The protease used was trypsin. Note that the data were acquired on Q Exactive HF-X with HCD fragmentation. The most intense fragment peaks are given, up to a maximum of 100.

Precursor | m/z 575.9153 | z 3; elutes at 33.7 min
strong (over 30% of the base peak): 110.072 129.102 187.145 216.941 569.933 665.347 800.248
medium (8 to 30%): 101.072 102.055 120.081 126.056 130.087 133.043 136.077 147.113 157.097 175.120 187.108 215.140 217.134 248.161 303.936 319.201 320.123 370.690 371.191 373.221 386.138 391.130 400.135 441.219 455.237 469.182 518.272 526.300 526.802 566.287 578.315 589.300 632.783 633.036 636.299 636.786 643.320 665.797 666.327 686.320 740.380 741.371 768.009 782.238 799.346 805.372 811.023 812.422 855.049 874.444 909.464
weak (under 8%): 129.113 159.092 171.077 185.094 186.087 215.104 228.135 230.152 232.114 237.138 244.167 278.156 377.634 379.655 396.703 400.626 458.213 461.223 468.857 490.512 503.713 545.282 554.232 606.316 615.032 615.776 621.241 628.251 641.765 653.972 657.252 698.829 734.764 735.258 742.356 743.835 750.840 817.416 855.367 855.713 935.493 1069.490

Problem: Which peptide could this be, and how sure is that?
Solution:
  QSC[Carbamidomethyl]GHSC[Carbamidomethyl]PFSSTAATK (confidence 99%)

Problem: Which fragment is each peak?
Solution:
m/z 129.102: y1-18
m/z 110.072: imm H
m/z 665.347: y7
m/z 800.248: b7-17
m/z 101.072: a1
m/z 147.113: y1
m/z 187.108: y4-17^2
m/z 909.464: y9
m/z 133.043: imm C(cam)
m/z 578.315: y6
m/z 455.237: y9^2
m/z 130.087: y1-17
m/z 799.346: y15^2
m/z 319.201: y3
m/z 812.422: y8
m/z 400.135: b7-18^2
m/z 248.161: y2
m/z 120.081: imm F
m/z 320.123: b6-18^2
m/z 230.152: y2-18
m/z 1069.490: y10
m/z 237.138: y5-18^2
m/z 400.626: b7-17^2
m/z 657.252: b6

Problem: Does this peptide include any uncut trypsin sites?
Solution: There are none.

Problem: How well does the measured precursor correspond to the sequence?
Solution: The calculated value is m/z 575.9155, and the resulting error is -0.3 ppm.

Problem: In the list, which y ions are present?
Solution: y1, y2, y3, y6, y7, y8, y9, y10 and y15.

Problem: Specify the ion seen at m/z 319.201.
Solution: The ion y3 gives the peak at m/z 319.201; it corresponds to the last 3 residues (ATK), charge 1+.